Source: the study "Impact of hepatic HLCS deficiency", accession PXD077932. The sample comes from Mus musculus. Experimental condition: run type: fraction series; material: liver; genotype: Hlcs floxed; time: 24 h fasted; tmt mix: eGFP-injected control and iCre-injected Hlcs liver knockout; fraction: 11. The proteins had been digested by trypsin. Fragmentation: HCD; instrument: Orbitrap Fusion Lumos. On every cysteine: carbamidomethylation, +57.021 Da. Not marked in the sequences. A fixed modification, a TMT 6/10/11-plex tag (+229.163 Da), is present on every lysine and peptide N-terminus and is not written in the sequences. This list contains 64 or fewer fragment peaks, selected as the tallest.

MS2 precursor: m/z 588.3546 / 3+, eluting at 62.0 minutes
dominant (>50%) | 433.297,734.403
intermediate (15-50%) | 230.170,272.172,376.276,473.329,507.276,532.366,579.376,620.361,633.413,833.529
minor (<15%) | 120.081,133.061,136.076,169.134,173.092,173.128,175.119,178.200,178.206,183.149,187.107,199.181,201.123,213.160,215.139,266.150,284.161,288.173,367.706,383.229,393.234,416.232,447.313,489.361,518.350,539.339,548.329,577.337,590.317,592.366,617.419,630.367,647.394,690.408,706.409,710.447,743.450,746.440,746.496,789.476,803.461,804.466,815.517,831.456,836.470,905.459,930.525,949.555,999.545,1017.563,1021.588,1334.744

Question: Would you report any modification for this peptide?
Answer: Modifications to report: none.

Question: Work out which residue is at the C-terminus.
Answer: Lysine [K].

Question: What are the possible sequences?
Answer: YNINPVSLTVGK, probability 99%

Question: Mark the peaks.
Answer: y1 at 376.276, y2 at 433.297, y3 at 532.366, y4 at 633.413, y5 at 746.496, y6 at 833.529, b1 at 393.234, b2 at 507.276, b3 at 620.361, b4 at 734.403, b5 at 831.456, b6 at 930.525, b7 at 1017.563, y6-H2O at 815.517, b7-H2O at 999.545, a3 at 592.366, a4 at 706.409, a5 at 803.461, internal SL-CO at 173.128, internal VS at 187.107, internal SL at 201.123, internal LT at 215.139, internal PVS-H2O at 266.150, internal PVS at 284.161, imm(Y) at 136.076, cleaved tag at 230.170

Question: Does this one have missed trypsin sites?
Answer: There are none.

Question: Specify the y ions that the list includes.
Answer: y1, y2, y3, y4, y5 and y6.

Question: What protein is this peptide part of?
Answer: Alpha-aminoadipic semialdehyde synthase, mitochondrial (Aass, Q99K67), residues 524 to 535.